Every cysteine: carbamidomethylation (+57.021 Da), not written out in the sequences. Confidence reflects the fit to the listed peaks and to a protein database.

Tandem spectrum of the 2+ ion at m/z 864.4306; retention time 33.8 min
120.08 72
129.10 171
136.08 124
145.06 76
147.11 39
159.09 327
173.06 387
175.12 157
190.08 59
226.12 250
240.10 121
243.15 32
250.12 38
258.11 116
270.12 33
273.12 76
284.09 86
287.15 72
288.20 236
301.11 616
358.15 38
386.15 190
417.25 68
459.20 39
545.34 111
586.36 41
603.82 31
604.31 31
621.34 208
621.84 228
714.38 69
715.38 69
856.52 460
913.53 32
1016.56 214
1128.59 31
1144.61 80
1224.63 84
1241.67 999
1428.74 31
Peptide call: [Carbamyl]-EQWPQCPTIKEIR - 0.99
Formula: C75H118N22O23S | Precursor error: +0.3 ppm | Explained intensity: 79% | Bonds covered: 10 of 12 | Source protein: Cathepsin B (CTSB, P07858) | Measured neutral mass: 1726.847 Da
Fragment annotation:
1241.67 → y10
301.11 → b2
856.52 → y7
173.06 → b1
159.09 → imm. W
226.12 → int(PQ)
288.20 → y2
621.84 → y10^2+i
1016.56 → y8
621.34 → y10^2
386.15 → int(PQC)
175.12 → y1
545.34 → y4
284.09 → b2-17
1144.61 → y9
145.06 → a1
273.12 → a2
714.38 → y11^2
417.25 → y3
459.20 → a3

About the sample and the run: Source species: Homo sapiens. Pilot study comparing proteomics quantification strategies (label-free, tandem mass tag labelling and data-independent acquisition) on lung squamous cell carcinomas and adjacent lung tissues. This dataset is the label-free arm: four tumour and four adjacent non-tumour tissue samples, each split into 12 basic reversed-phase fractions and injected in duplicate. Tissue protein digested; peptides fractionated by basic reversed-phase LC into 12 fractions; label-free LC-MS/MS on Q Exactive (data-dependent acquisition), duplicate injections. Proteins were cut into peptides with trypsin. Fragmentation | HCD.